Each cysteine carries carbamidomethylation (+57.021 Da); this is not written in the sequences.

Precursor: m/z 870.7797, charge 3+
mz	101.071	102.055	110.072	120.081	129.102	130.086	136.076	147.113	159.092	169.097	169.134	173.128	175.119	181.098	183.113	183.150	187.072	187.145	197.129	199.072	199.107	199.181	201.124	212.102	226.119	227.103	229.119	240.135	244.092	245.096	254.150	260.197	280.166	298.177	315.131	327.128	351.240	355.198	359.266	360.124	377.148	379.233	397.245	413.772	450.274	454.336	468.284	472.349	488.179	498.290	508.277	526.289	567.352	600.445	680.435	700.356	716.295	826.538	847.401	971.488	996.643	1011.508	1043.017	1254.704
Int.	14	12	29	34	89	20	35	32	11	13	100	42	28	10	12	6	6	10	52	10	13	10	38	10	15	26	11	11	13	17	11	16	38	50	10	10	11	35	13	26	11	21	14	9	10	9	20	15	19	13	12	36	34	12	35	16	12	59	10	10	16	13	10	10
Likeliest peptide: PVTVEPM[+15.9949]DQLDDEEGLPEKLVIK [confident]
Elemental formula: C114H188N26O41S; Theoretical neutral mass: 2609.3146 Da; Precursor error: +1.0 ppm; Share of listed intensity explained: 61%; Backbone bonds with an ion: 11 of 22; Protein match: Non-POU domain-containing octamer-binding protein (NONO, Q15233)
Peak assignments:
101.071 → imm Q
102.055 → imm E
129.102 → y1-H2O
130.086 → y1-NH3
147.113 → y1
169.134 → a2
197.129 → b2
260.197 → y2
280.166 → b3-H2O
298.177 → b3
355.198 → PEK internal
359.266 → y3
360.124 → PM[+15.9949]D internal
379.233 → b4-H2O
397.245 → b4
413.772 → y7++
454.336 → y4-H2O
468.284 → LPEK internal
472.349 → y4
488.179 → PM[+15.9949]DQ internal
498.290 → a5
508.277 → b5-H2O
526.289 → b5
567.352 → PEKLV internal
600.445 → y5
680.435 → PEKLVI internal
716.295 → PM[+15.9949]DQLD internal
826.538 → y7
996.643 → y9
1043.017 → y18++

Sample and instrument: The sample originates from Homo sapiens. Sample details: material: fibroblast cells; treatment: interleukin 1-beta; extract: nuclear protein fraction; method: data-dependent LC-MS/MS, Q Exactive, label-free. Proteins were proteolysed with trypsin. How were the ions fragmented? By HCD.